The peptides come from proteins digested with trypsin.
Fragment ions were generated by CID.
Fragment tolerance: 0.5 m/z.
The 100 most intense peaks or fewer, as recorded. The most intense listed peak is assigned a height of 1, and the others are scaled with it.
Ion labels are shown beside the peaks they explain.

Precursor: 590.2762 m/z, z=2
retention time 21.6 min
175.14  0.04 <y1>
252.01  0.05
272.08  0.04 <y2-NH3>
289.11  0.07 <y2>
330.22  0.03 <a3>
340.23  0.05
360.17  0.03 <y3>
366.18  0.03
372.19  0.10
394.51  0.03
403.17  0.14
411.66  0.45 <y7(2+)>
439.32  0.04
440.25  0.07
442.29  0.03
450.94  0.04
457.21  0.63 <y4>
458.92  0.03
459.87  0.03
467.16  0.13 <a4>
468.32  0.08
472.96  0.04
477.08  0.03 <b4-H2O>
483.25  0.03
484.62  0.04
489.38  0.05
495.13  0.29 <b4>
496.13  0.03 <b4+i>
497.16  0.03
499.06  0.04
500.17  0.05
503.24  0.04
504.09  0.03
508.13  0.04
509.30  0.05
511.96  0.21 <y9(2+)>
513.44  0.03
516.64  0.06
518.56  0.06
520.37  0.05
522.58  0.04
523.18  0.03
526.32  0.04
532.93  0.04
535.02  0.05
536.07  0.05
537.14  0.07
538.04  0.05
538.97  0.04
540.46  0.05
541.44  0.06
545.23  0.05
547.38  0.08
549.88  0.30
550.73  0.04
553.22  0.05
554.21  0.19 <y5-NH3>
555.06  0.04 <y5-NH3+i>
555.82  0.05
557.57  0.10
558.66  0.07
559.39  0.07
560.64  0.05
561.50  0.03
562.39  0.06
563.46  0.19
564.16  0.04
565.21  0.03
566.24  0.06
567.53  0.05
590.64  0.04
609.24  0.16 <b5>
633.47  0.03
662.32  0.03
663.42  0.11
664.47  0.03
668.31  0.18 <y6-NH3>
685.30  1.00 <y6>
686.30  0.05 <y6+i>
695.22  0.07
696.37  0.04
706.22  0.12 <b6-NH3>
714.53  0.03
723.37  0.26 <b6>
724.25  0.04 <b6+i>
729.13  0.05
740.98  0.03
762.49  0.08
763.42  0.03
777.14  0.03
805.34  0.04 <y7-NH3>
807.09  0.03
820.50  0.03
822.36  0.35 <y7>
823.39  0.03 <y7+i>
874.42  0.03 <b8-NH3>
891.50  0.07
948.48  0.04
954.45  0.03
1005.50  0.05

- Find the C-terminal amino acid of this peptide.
  R, arginine.

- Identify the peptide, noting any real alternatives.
  [+27.9949]-ESLHNNPANR
Probability: 85%
Close rivals: something else (confidence 15%)

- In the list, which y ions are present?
  y1, y2, y3, y4, y6, y7 and y9.

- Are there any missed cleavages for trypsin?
  It has none.